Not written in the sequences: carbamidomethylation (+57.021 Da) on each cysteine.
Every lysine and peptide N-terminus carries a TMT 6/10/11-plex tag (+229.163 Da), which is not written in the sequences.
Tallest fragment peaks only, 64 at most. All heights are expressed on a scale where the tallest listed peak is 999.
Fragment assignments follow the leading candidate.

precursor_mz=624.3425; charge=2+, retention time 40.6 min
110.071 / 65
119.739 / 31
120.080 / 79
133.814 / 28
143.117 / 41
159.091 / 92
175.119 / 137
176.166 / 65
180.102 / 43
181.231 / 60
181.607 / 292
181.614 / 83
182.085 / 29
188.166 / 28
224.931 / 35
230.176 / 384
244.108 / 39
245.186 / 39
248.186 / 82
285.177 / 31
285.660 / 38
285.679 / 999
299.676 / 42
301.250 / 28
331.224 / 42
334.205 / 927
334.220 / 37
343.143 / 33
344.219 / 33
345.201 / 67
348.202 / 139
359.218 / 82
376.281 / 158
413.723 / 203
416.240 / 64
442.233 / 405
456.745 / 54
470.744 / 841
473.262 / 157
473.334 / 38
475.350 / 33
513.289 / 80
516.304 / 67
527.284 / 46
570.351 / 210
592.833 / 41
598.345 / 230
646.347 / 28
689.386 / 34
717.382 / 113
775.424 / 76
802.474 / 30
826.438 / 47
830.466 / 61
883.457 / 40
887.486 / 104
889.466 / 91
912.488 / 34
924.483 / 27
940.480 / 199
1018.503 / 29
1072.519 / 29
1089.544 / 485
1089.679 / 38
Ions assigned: b2 at 473.262, y1 at 175.119, b4 at 717.382, b6 at 887.486, immonium W at 159.091, y7 at 889.466, b1 at 359.218, immonium F at 120.080, y6 at 775.424, b5 at 830.466, a1 at 331.224, a4 at 689.386, a5 at 802.474
Call: ENPFLGWR (0.80)

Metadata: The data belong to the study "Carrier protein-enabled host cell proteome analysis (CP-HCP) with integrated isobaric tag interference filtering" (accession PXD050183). Sample species: Escherichia coli. Experimental condition: strain: DH5-alpha; material: cell lysate digest; medium: LB broth. The digest was prepared with trypsin. Setup: Orbitrap Fusion, HCD.